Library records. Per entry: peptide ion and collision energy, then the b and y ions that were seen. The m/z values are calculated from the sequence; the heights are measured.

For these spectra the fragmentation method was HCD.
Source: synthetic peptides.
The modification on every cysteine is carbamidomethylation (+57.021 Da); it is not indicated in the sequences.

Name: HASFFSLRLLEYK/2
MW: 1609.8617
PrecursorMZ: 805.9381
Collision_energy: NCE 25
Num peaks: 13
147.113 9 y1
209.103 100 b2
296.135 8 b3
310.176 48 y2
439.219 6 y3
590.272 7 b5
651.354 29 b11^2
732.885 45 b12^2
737.409 17 y12^2
1021.604 7 y8
1168.672 8 y9
1301.700 23 b11
1402.773 43 y11

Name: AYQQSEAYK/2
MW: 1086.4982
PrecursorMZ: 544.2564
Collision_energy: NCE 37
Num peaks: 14
147.113 65 y1
235.108 58 b2
310.176 98 y2
363.166 16 b3
381.213 85 y3
427.206 5 y7^2
491.225 4 b4
508.738 2 y8^2
510.256 27 y4
578.257 1 b5
597.288 100 y5
725.346 61 y6
853.405 48 y7
1016.468 3 y8

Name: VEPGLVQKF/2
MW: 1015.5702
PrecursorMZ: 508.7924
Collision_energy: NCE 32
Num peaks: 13
166.086 15 y1
229.118 33 b2
294.181 11 y2
394.737 100 y7^2
422.240 8 y3
426.253 7 b8^2
459.258 1 y8^2
521.308 10 y4
634.392 5 y5
691.414 16 y6
788.466 70 y7
851.499 2 b8
917.509 1 y8

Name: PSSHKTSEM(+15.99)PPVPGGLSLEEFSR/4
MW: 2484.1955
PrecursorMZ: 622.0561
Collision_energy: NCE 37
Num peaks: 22
175.119 43 y1
185.092 11 b2
205.095 5 b4^2
262.151 17 y2
409.219 30 y3
501.221 23 b9^2
537.278 7 b5
538.262 65 y4
549.748 18 b10^2
596.304 8 y11^2
598.274 15 b11^2
647.808 55 b12^2
667.305 100 y5
753.356 19 b15^2
780.389 33 y6
854.400 11 b8
867.421 59 y7
1001.436 17 b9
1037.526 8 y9
1094.548 12 y10
1191.600 8 y11
1294.610 10 b12

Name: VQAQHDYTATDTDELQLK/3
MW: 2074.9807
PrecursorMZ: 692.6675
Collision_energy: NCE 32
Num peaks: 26
147.113 25 y1
228.134 81 b2
260.197 40 y2
299.171 14 b3
340.162 11 b6^2
388.255 35 y3
421.693 10 b7^2
501.340 43 y4
507.736 5 b9^2
564.289 12 b5
630.382 57 y5
679.316 37 b6
745.409 80 y6
788.332 12 b14^2
825.386 14 y14^2
842.379 39 b7
846.457 100 y7
889.416 4 y15^2
924.934 16 y16^2
961.484 98 y8
1014.464 38 b9
1062.531 71 y9
1133.568 36 y10
1230.539 4 b11
1234.616 14 y11
1512.706 4 y13

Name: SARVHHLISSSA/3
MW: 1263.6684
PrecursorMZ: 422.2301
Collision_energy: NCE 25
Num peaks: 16
159.076 7 b2
177.087 28 y2
264.119 1 y3
315.178 1 b3
344.686 53 b6^2
401.228 100 b7^2
414.246 1 b4
457.770 79 b8^2
501.286 42 b9^2
544.802 16 b10^2
551.305 20 b5
588.318 12 b11^2
589.325 3 y11^2
688.364 16 b6
801.448 8 b7
914.532 2 b8

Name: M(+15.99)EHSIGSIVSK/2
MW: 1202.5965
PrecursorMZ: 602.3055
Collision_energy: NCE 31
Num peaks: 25
147.113 32 y1
234.145 100 y2
277.085 11 b2
333.213 28 y3
379.661 3 b7^2
414.144 25 b3
436.203 4 b8^2
446.297 3 y4
464.267 98 y9^2
485.737 2 b9^2
501.176 16 b4
528.788 5 y10^2
529.253 4 b10^2
533.329 4 y5
590.351 33 y6
614.260 13 b5
671.282 7 b6
703.435 20 y7
758.314 22 b7
790.467 53 y8
871.398 33 b8
927.526 29 y9
970.466 31 b9
1056.568 4 y10
1057.498 6 b10

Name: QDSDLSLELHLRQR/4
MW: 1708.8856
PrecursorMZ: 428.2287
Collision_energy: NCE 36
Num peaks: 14
175.119 49 y1
244.093 10 b2
286.685 9 y4^2
303.178 5 y2
331.125 3 b3
355.214 21 y5^2
411.756 60 y6^2
446.152 15 b4
476.278 100 y7^2
532.820 63 y8^2
559.236 4 b5
572.363 8 y4
576.336 55 y9^2
632.878 7 y10^2

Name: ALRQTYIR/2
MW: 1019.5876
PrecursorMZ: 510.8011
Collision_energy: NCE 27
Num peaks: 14
175.119 100 y1
185.128 14 b2
288.203 6 y2
341.230 25 b3
367.203 9 b6^2
418.741 15 y6^2
423.745 3 b7^2
451.266 12 y3
469.288 4 b4
552.314 20 y4
570.336 13 b5
680.373 44 y5
733.399 46 b6
846.483 88 b7

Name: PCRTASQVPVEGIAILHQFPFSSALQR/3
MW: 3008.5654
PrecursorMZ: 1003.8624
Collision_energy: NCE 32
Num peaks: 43
175.119 19 y1
258.091 3 b2
303.178 4 y2
401.187 4 b7^2
414.192 4 b3
416.262 3 y3
450.721 7 b8^2
499.248 10 b9^2
548.782 4 b10^2
586.277 3 b5
613.303 10 b11^2
641.814 32 b12^2
659.339 43 y11^2
661.363 5 y6
698.356 22 b13^2
715.881 13 y12^2
733.875 41 b14^2
772.423 9 y13^2
790.417 19 b15^2
801.367 6 b7
807.941 5 y14^2
808.431 9 y7
846.959 7 b16^2
892.994 5 y16^2
900.436 53 b8
905.484 100 y8
915.488 20 b17^2
979.517 44 b18^2
1052.552 69 y9
1053.052 23 b19^2
1055.576 15 y19^2
1096.557 9 b10
1180.611 47 y10
1225.599 12 b11
1282.621 10 b12
1317.670 47 y11
1395.705 6 b13
1430.754 16 y12
1466.742 8 b14
1543.838 5 y13
1579.826 11 b15
1614.875 6 y14
1692.910 12 b16

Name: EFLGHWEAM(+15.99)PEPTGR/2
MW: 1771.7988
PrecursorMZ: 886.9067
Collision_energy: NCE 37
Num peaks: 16
175.119 18 y1
232.140 11 y2
277.118 32 b2
430.241 100 y4
559.283 3 y5
584.283 39 b5
656.336 97 y6
663.798 7 y11^2
770.362 19 b6
803.372 11 y7
874.409 19 y8
899.405 15 b7
970.442 11 b8
1003.451 25 y9
1117.477 2 b9
1189.531 23 y10